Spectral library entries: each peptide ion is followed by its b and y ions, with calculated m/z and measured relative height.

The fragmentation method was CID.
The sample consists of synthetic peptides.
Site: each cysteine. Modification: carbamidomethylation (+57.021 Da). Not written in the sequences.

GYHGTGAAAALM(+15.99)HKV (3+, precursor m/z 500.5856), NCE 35
221.09 (Intensität 19) <b2>
246.18 (Intensität 77) <y2>
265.64 (Intensität 38) <y4(2+)>
322.64 (Intensität 77) <b7(2+)>
358.15 (Intensität 327) <b3>
383.24 (Intensität 96) <y3>
393.22 (Intensität 231) <y7(2+)>
415.17 (Intensität 77) <b4>
428.74 (Intensität 77) <y8(2+)>
429.20 (Intensität 173) <b10(2+)>
464.26 (Intensität 38) <y9(2+)>
485.74 (Intensität 115) <b11(2+)>
492.77 (Intensität 38) <y10(2+)>
530.28 (Intensität 154) <y4>
543.29 (Intensität 77) <y11(2+)>
571.80 (Intensität 999) <y12(2+)>
573.24 (Intensität 154) <b6>
627.79 (Intensität 154) <b13(2+)>
640.33 (Intensität 211) <y13(2+)>
643.36 (Intensität 231) <y5>
644.28 (Intensität 154) <b7>
691.84 (Intensität 96) <b14(2+)>
714.40 (Intensität 231) <y6>
715.32 (Intensität 307) <b8>
785.43 (Intensität 77) <y7>
786.35 (Intensität 173) <b9>
857.39 (Intensität 115) <b10>

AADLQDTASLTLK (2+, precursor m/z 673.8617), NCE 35
258.11 (Intensität 260) <b3>
260.20 (Intensität 60) <y2>
361.24 (Intensität 250) <y3>
371.19 (Intensität 250) <b4>
474.33 (Intensität 170) <y4>
488.77 (Intensität 60) <y9(2+)>
499.25 (Intensität 270) <b5>
545.31 (Intensität 80) <y10(2+)>
561.36 (Intensität 350) <y5>
602.82 (Intensität 180) <y11(2+)>
614.28 (Intensität 150) <b6>
632.40 (Intensität 250) <y6>
638.34 (Intensität 40) <y12(2+)>
715.33 (Intensität 100) <b7>
733.45 (Intensität 290) <y7>
786.36 (Intensität 150) <b8>
848.47 (Intensität 999) <y8>
873.39 (Intensität 80) <b9>
976.53 (Intensität 959) <y9>
986.48 (Intensität 110) <b10>
1087.53 (Intensität 70) <b11>
1089.61 (Intensität 140) <y10>
1200.61 (Intensität 40) <b12>
1204.64 (Intensität 110) <y11>

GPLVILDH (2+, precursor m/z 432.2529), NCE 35
155.08 (Intensität 110) <b2>
156.08 (Intensität 30) <y1>
268.17 (Intensität 270) <b3>
271.10 (Intensität 90) <y2>
367.23 (Intensität 539) <b4>
384.19 (Intensität 280) <y3>
403.74 (Intensität 30) <y7(2+)>
480.32 (Intensität 220) <b5>
497.27 (Intensität 999) <y4>
593.40 (Intensität 80) <b6>
596.34 (Intensität 509) <y5>
708.43 (Intensität 20) <b7>
709.42 (Intensität 170) <y6>

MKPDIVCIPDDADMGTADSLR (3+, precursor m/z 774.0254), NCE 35
245.63 (Intensität 20) <y4(2+)>
260.14 (Intensität 50) <b2>
288.20 (Intensität 30) <y2>
357.20 (Intensität 20) <b3>
375.24 (Intensität 100) <y3>
422.71 (Intensität 30) <b7(2+)>
425.71 (Intensität 60) <y8(2+)>
472.22 (Intensität 40) <b4>
479.25 (Intensität 50) <b8(2+)>
483.22 (Intensität 30) <y9(2+)>
490.26 (Intensität 110) <y4>
518.74 (Intensität 20) <y10(2+)>
527.77 (Intensität 30) <b9(2+)>
561.30 (Intensität 240) <y5>
576.25 (Intensität 40) <y11(2+)>
585.31 (Intensität 100) <b5>
642.80 (Intensität 60) <b11(2+)>
662.35 (Intensität 190) <y6>
678.32 (Intensität 60) <b12(2+)>
682.29 (Intensität 999) <y13(2+)>
684.37 (Intensität 170) <b6>
719.37 (Intensität 589) <y7>
735.83 (Intensität 370) <b13(2+)>
738.84 (Intensität 160) <y14(2+)>
801.35 (Intensität 110) <b14(2+)>
818.85 (Intensität 30) <y15(2+)>
829.86 (Intensität 50) <b15(2+)>
844.41 (Intensität 100) <b7>
850.41 (Intensität 200) <y8>
868.38 (Intensität 80) <y16(2+)>
880.39 (Intensität 50) <b16(2+)>
915.91 (Intensität 50) <b17(2+)>
924.93 (Intensität 20) <y17(2+)>
957.49 (Intensität 519) <b8>
965.44 (Intensität 200) <y9>
973.42 (Intensität 70) <b18(2+)>
1030.97 (Intensität 330) <y19(2+)>
1036.47 (Intensität 70) <y10>
1073.48 (Intensität 40) <b20(2+)>
1151.50 (Intensität 30) <y11>
1169.57 (Intensität 30) <b10>
1266.53 (Intensität 20) <y12>
1284.60 (Intensität 20) <b11>
1355.63 (Intensität 20) <b12>
1363.58 (Intensität 160) <y13>
1470.66 (Intensität 20) <b13>

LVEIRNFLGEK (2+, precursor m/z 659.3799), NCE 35
213.16 (Intensität 97) <b2>
276.16 (Intensität 97) <y2>
297.17 (Intensität 28) <y5(2+)>
306.20 (Intensität 14) <b5(2+)>
333.18 (Intensität 291) <y3>
342.20 (Intensität 83) <b3>
354.19 (Intensität 28) <y6(2+)>
432.24 (Intensität 194) <y7(2+)>
436.75 (Intensität 42) <b7(2+)>
446.26 (Intensität 153) <y4>
455.29 (Intensität 55) <b4>
488.78 (Intensität 999) <y8(2+)>
493.30 (Intensität 42) <b8(2+)>
521.81 (Intensität 55) <b9(2+)>
553.30 (Intensität 513) <y9(2+)>
586.33 (Intensität 125) <b10(2+)>
593.33 (Intensität 166) <y5>
602.84 (Intensität 472) <y10(2+)>
611.39 (Intensität 180) <b5>
707.37 (Intensität 194) <y6>
725.43 (Intensität 153) <b6>
863.47 (Intensität 222) <y7>
872.50 (Intensität 347) <b7>
976.56 (Intensität 291) <y8>
985.58 (Intensität 819) <b8>
1042.60 (Intensität 305) <b9>
1105.60 (Intensität 555) <y9>
1171.65 (Intensität 708) <b10>
1204.67 (Intensität 28) <y10>

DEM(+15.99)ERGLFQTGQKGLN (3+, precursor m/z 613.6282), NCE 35
245.08 (Intensität 23) <b2>
359.20 (Intensität 46) <y7(2+)>
392.11 (Intensität 12) <b3>
423.23 (Intensität 58) <y8(2+)>
424.18 (Intensität 81) <b7(2+)>
431.26 (Intensität 58) <y4>
496.76 (Intensität 105) <y9(2+)>
497.72 (Intensität 256) <b8(2+)>
521.15 (Intensität 23) <b4>
553.30 (Intensität 105) <y10(2+)>
559.32 (Intensität 81) <y5>
561.75 (Intensität 256) <b9(2+)>
581.81 (Intensität 70) <y11(2+)>
616.34 (Intensität 35) <y6>
640.78 (Intensität 81) <b11(2+)>
659.86 (Intensität 12) <y12(2+)>
677.26 (Intensität 35) <b5>
704.81 (Intensität 46) <b12(2+)>
717.39 (Intensität 325) <y7>
724.39 (Intensität 46) <y13(2+)>
734.28 (Intensität 23) <b6>
768.86 (Intensität 58) <b13(2+)>
797.90 (Intensität 267) <y14(2+)>
845.45 (Intensität 256) <y8>
847.36 (Intensität 209) <b7>
853.91 (Intensität 999) <b15(2+)>
992.52 (Intensität 23) <y9>
994.43 (Intensität 139) <b8>
1122.49 (Intensität 35) <b9>

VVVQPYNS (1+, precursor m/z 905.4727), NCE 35
383.16 (Intensität 20) <y3>
426.27 (Intensität 40) <b4>
480.21 (Intensität 999) <y4>
523.32 (Intensität 20) <b5>
608.27 (Intensität 190) <y5>
686.39 (Intensität 80) <b6>
707.34 (Intensität 140) <y6>
800.43 (Intensität 250) <b7>

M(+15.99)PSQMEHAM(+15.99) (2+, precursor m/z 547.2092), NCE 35
166.05 (Intensität 300) <y1>
237.09 (Intensität 310) <y2>
245.10 (Intensität 679) <b2>
317.62 (Intensität 10) <y5(2+)>
332.13 (Intensität 90) <b3>
374.15 (Intensität 509) <y3>
381.65 (Intensität 30) <y6(2+)>
425.17 (Intensität 160) <y7(2+)>
429.17 (Intensität 280) <b7(2+)>
460.19 (Intensität 290) <b4>
464.69 (Intensität 999) <b8(2+)>
473.69 (Intensität 280) <y8(2+)>
503.19 (Intensität 639) <y4>
591.23 (Intensität 90) <b5>
634.23 (Intensität 749) <y5>
720.27 (Intensität 190) <b6>
762.29 (Intensität 470) <y6>
849.32 (Intensität 949) <y7>
857.33 (Intensität 260) <b7>
928.37 (Intensität 599) <b8>
946.38 (Intensität 170) <y8>

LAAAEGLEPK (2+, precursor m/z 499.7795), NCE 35
185.13 (Intensität 240) <b2>
244.17 (Intensität 170) <y2>
256.17 (Intensität 130) <b3>
327.20 (Intensität 100) <b4>
373.21 (Intensität 150) <y3>
407.72 (Intensität 110) <y8(2+)>
443.24 (Intensität 30) <y9(2+)>
456.25 (Intensität 140) <b5>
486.29 (Intensität 40) <y4>
513.27 (Intensität 20) <b6>
543.31 (Intensität 320) <y5>
626.35 (Intensität 170) <b7>
672.36 (Intensität 310) <y6>
743.39 (Intensität 280) <y7>
755.39 (Intensität 240) <b8>
814.43 (Intensität 999) <y8>
885.47 (Intensität 90) <y9>

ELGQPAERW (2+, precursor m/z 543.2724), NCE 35
205.10 (Intensität 20) <y1>
243.13 (Intensität 30) <b2>
300.16 (Intensität 20) <b3>
329.67 (Intensität 20) <y5(2+)>
361.20 (Intensität 70) <y2>
422.21 (Intensität 20) <y7(2+)>
428.21 (Intensität 100) <b4>
441.23 (Intensität 10) <b8(2+)>
490.24 (Intensität 50) <y3>
525.27 (Intensität 70) <b5>
561.28 (Intensität 20) <y4>
658.33 (Intensität 999) <y5>
725.35 (Intensität 10) <b7>
786.39 (Intensität 10) <y6>
843.41 (Intensität 70) <y7>
881.45 (Intensität 30) <b8>

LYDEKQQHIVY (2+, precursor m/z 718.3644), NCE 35
277.15 (Intensität 90) <b2>
281.15 (Intensität 50) <y2>
392.18 (Intensität 90) <b3>
394.23 (Intensität 10) <y3>
458.26 (Intensität 10) <y7(2+)>
521.75 (Intensität 410) <b8(2+)>
522.78 (Intensität 40) <y8(2+)>
531.29 (Intensität 70) <y4>
578.29 (Intensität 619) <b9(2+)>
580.29 (Intensität 90) <y9(2+)>
627.83 (Intensität 999) <b10(2+)>
649.32 (Intensität 30) <b5>
659.35 (Intensität 20) <y5>
661.82 (Intensität 70) <y10(2+)>
777.38 (Intensität 40) <b6>
787.41 (Intensität 30) <y6>
905.44 (Intensität 80) <b7>
915.50 (Intensität 50) <y7>
1042.50 (Intensität 140) <b8>
1044.55 (Intensität 50) <y8>
1155.58 (Intensität 120) <b9>
1159.57 (Intensität 70) <y9>

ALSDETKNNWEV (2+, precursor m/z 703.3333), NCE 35
247.13 (Intensität 96) <y2>
272.16 (Intensität 19) <b3>
387.19 (Intensität 19) <b4>
430.21 (Intensität 19) <b8(2+)>
433.21 (Intensität 58) <y3>
487.23 (Intensität 38) <b9(2+)>
516.23 (Intensität 77) <b5>
567.76 (Intensität 58) <y9(2+)>
580.27 (Intensität 173) <b10(2+)>
611.27 (Intensität 115) <y10(2+)>
617.28 (Intensität 115) <b6>
644.79 (Intensität 999) <b11(2+)>
667.81 (Intensität 96) <y11(2+)>
745.37 (Intensität 58) <b7>
789.39 (Intensität 77) <y6>
859.42 (Intensität 19) <b8>
890.44 (Intensität 115) <y7>
973.46 (Intensität 135) <b9>
1019.48 (Intensität 19) <y8>
1134.51 (Intensität 19) <y9>
1159.54 (Intensität 327) <b10>
1221.54 (Intensität 77) <y10>